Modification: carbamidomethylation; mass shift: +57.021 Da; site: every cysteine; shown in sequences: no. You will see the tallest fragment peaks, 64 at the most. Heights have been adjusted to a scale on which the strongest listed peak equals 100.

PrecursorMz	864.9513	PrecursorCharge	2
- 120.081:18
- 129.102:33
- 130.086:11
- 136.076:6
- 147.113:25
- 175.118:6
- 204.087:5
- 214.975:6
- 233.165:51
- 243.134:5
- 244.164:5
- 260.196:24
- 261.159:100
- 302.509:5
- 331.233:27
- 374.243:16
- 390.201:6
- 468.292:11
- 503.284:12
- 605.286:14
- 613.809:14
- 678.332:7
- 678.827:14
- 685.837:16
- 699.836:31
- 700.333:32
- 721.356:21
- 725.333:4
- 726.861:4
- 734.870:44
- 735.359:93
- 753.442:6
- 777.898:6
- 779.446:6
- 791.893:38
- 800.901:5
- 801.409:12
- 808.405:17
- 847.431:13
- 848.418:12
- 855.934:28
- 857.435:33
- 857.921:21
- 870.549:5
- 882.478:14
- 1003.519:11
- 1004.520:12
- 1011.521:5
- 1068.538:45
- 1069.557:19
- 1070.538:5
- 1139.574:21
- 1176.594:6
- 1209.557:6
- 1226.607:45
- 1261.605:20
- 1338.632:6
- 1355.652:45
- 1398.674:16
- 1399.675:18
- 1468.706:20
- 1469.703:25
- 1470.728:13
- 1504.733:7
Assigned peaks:
y1 +K	147.113
y2 +I	260.196
y3 +A	331.233
y4 +H	468.292
y6 +RE	753.442
y7 +E	882.478
y8 +E	1011.521
y9 +G	1068.538
y10 +A	1139.574
y11 +S	1226.607
y11 2+	613.809
y12 +E	1355.652
y12 2+	678.332
y13 2+ +I	734.870
y14 2+ +F	808.405
b2 +LF	261.159
b3 +I	374.243
b4 +E	503.284
b11	1261.605
b12 +H	1398.674
b12 2+	699.836
b13 +A	1469.703
b13 2+	735.359
b14 2+ +I	791.893
y1-H2O	129.102
y1-NH3	130.086
y12-NH3	1338.632
a2	233.165
precursor-H2O 2+	855.934
internal-IE	243.134
internal-FIE	390.201
imm(F)	120.081
b12 2+ isotope	700.333
b12 isotope	1399.675
Putative peptide: LFIESAGEEREHAIK
Estimated confidence: 99%
Molecular formula: C76H121N21O25
Bond coverage: 13 of 14
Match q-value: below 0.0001
Taxon: Nasonia vitripennis

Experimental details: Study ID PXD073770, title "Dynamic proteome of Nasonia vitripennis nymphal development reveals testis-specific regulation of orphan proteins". Sample: Nasonia vitripennis. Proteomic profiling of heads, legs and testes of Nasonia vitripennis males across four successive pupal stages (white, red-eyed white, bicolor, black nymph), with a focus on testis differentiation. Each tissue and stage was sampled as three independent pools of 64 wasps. The proteins were cleaved with trypsin. Analysis was carried out on Q Exactive HF.